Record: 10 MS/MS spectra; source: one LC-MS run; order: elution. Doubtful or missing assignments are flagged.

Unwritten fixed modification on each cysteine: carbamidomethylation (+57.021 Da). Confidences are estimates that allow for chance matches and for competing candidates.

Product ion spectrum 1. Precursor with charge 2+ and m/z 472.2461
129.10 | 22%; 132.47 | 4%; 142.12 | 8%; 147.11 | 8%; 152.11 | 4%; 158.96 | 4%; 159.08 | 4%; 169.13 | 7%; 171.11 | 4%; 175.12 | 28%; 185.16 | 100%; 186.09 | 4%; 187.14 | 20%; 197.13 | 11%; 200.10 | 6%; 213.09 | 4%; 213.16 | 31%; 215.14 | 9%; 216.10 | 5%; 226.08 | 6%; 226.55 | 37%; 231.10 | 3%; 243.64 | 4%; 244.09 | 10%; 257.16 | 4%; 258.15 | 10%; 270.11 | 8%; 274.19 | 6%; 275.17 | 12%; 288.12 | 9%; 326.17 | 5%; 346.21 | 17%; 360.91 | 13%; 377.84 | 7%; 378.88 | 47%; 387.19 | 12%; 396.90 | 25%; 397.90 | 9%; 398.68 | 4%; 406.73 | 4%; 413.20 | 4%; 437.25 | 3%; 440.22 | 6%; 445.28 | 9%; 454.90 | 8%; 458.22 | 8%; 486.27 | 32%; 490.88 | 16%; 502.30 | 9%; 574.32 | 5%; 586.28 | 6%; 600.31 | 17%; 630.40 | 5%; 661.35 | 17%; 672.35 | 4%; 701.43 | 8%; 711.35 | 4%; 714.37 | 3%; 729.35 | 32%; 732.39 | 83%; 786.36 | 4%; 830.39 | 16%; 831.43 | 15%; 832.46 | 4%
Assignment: LTENPVDR
Conf.: 98%
Lower-ranked matches: nothing close
Formula: C39H66N12O15
Share of listed intensity explained: 23%
Peak annotations: 175.12 -> y1 +R; 486.27 -> y4 +PVD; 243.64 -> y4²⁺; 600.31 -> y5 +N; 729.35 -> y6 +E; 830.39 -> y7 +T; 215.14 -> b2 +LT; 458.22 -> b4 +EN; 711.35 -> y6-H2O; 197.13 -> b2-H2O; 326.17 -> b3-H2O; 440.22 -> b4-H2O; 187.14 -> a2
Probably co-isolated: LVASEVAQK, 2+, precursor 472.77. Ions: 147.11 -> y1; 213.16 -> b2; 275.17 -> y2; 346.21 -> y3; 445.28 -> y4; 574.32 -> y5; 661.35 -> y6; 732.39 -> y7

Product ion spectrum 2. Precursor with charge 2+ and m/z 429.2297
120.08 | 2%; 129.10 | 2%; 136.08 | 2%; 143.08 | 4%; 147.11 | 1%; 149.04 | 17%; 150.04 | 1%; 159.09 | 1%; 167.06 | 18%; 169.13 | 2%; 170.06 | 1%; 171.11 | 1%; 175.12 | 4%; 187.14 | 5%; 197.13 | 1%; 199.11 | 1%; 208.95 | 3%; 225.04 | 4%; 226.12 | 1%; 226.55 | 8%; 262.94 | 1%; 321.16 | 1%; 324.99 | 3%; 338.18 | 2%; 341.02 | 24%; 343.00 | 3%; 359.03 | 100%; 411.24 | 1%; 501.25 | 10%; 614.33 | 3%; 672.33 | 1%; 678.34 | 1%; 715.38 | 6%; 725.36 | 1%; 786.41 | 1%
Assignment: AATIYYR
Conf.: 90%
Lower-ranked matches: nothing close
Formula: C40H60N10O11
Share of listed intensity explained: 14%
Peak annotations: 175.12 -> y1 +R; 338.18 -> y2 +Y; 501.25 -> y3 +Y; 614.33 -> y4 +I; 715.38 -> y5 +T; 786.41 -> y6 +A; 143.08 -> b2 +AA; 321.16 -> y2-NH3; 226.12 -> b3-H2O; 136.08 -> Y immonium

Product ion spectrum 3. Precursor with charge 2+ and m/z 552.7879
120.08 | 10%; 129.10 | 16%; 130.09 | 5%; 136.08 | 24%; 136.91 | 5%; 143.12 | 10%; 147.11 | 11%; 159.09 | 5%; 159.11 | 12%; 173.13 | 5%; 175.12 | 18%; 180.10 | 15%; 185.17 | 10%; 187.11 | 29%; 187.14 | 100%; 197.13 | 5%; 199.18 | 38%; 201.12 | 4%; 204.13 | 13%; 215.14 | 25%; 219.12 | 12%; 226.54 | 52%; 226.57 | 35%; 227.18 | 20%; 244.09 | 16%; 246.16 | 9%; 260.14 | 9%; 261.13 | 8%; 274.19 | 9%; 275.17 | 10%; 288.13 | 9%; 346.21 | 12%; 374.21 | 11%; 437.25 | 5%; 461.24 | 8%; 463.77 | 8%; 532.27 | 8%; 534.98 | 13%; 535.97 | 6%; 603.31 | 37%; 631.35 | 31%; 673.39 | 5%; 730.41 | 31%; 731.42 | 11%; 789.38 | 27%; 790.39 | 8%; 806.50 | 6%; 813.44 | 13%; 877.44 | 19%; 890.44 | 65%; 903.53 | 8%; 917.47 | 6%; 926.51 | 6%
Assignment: TITWAEEVR
Conf.: 99%
Lower-ranked matches: nothing close
Formula: C49H77N13O16
Share of listed intensity explained: 30%
Peak annotations: 175.12 -> y1 +R; 274.19 -> y2 +V; 532.27 -> y4 +EE; 603.31 -> y5 +A; 890.44 -> y7 +TW; 215.14 -> b2 +TI; 197.13 -> b2-H2O; 187.14 -> a2; 159.09 -> W immonium

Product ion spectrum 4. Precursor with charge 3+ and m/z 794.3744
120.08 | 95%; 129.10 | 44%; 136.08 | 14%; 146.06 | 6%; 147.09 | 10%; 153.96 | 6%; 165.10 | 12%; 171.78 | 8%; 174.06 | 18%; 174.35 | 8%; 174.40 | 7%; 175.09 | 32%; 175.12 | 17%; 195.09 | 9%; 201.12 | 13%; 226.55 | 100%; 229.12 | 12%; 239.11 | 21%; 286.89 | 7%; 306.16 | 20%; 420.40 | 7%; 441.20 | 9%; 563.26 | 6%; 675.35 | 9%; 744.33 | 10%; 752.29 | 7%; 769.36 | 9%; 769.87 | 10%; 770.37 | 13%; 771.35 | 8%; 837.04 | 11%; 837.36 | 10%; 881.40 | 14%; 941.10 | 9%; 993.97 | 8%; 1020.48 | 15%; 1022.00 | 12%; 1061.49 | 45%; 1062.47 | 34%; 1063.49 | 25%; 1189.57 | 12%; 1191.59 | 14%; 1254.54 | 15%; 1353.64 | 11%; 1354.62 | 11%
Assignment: THM(ox)LDLISTTEEIHYENYR
Conf.: 90%
Lower-ranked matches: nothing close
Formula: C103H157N27O36S
Share of listed intensity explained: 16%
Peak annotations: 175.12 -> y1 +R; 744.33 -> y5; 881.40 -> y6 +H; 441.20 -> y6²⁺; 771.35 -> y12²⁺; 239.11 -> b2 +TH; 563.26 -> y4-H2O; 1063.49 -> y17-NH3²⁺; 136.08 -> Y immonium

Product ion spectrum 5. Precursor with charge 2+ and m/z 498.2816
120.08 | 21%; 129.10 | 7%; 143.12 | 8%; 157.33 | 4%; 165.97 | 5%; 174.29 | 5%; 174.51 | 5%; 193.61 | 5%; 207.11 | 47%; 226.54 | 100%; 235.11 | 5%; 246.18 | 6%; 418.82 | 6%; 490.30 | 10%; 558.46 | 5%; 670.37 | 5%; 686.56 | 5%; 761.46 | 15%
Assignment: SFGITPFVK
Conf.: 90%
Lower-ranked matches: nothing close
Formula: C49H74N10O12
Share of listed intensity explained: 42%
Peak annotations: 246.18 -> y2 +VK; 490.30 -> y4 +PF; 761.46 -> y7 +GIT; 235.11 -> b2 +SF; 129.10 -> y1-H2O; 207.11 -> a2; 120.08 -> F immonium

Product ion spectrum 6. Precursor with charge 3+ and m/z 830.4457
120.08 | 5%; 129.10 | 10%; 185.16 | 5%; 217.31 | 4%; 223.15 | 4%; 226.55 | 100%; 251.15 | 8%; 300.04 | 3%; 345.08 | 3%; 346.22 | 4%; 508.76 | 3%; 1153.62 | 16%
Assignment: HLITAADLELMKPTAFFINTSR
Conf.: 60%
Lower-ranked matches: nothing close
Peak annotations: 1153.62 -> y10; 251.15 -> b2 +HL; 346.22 -> b3-H2O; 223.15 -> a2; 120.08 -> F immonium

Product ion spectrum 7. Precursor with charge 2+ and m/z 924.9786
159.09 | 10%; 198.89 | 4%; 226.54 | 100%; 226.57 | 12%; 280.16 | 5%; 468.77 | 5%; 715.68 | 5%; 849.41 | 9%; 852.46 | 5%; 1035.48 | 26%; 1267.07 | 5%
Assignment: RTVAEYEWPVTNLASL
Conf.: 60%
Lower-ranked matches: nothing close
Peak annotations: 849.41 -> b7; 1035.48 -> b8 +W; 159.09 -> W immonium

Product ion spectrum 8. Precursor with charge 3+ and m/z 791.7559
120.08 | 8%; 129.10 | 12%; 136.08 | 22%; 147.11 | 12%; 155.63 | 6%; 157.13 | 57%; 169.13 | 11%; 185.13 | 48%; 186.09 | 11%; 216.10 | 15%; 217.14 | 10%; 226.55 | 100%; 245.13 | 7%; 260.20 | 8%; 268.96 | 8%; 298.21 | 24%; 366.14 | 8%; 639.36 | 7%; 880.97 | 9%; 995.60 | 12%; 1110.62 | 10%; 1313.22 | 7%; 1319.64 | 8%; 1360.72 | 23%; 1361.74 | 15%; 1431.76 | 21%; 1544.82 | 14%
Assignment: AILMNASQLASYDFFKAELLK
Conf.: 90%
Lower-ranked matches: nothing close
Formula: C110H173N25O31S
Share of listed intensity explained: 64%
Peak annotations: 147.11 -> y1 +K; 260.20 -> y2 +L; 995.60 -> y8; 1110.62 -> y9 +D; 1360.72 -> y11 +SY; 1431.76 -> y12 +A; 1544.82 -> y13 +L; 185.13 -> b2 +AI; 298.21 -> b3 +L; 129.10 -> y1-H2O; 157.13 -> a2; 186.09 -> NA internal; 216.10 -> SQ internal; 217.14 -> LM-CO internal; 245.13 -> LM internal; 120.08 -> F immonium; 136.08 -> Y immonium

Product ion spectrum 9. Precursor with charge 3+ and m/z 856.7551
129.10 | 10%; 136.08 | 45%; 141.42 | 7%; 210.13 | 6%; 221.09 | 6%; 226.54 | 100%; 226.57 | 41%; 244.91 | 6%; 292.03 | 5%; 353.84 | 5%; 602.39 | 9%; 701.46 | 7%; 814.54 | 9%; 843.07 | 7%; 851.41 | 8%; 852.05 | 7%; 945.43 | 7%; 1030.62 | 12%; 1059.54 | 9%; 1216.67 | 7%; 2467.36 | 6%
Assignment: YGVNAFDTSAYYGESEIVLGTALK
Conf.: 90%
Lower-ranked matches: nothing close
Formula: C117H174N26O39
Share of listed intensity explained: 33%
Peak annotations: 602.39 -> y6; 701.46 -> y7 +V; 814.54 -> y8 +I; 1030.62 -> y10 +SE; 1216.67 -> y12 +GE; 221.09 -> b2 +YG; 129.10 -> y1-H2O; 136.08 -> Y immonium

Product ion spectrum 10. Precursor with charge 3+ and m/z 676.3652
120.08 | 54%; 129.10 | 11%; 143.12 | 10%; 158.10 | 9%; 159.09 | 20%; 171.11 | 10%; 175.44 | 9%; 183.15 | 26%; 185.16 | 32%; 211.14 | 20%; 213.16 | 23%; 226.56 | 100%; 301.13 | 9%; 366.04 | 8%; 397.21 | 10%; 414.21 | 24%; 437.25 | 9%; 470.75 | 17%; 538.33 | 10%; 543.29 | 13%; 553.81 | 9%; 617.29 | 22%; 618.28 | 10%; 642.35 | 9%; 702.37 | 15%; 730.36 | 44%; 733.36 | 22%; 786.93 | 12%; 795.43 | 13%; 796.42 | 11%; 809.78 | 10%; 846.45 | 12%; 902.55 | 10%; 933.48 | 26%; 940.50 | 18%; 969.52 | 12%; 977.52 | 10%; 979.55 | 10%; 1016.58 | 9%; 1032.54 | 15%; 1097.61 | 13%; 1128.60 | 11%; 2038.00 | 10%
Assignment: IVADPLADVTVSLWNNTAK
Conf.: 90%
Lower-ranked matches: nothing close
Formula: C91H147N23O29
Share of listed intensity explained: 29%
Peak annotations: 733.36 -> y6; 846.45 -> y7 +L; 933.48 -> y8 +S; 1032.54 -> y9 +V; 213.16 -> b2 +IV; 795.43 -> b8; 129.10 -> y1-H2O; 977.52 -> b10-H2O; 185.16 -> a2; 397.21 -> ADPL internal; 414.21 -> LWN internal; 159.09 -> W immonium

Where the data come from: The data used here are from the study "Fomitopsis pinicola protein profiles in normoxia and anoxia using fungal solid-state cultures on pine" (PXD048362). The sample derives from Fomitopsis pinicola. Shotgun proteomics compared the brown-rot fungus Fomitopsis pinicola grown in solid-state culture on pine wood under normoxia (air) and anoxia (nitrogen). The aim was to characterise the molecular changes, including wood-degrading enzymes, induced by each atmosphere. Proteins were cut into peptides with trypsin. Measured on Orbitrap Exploris 480.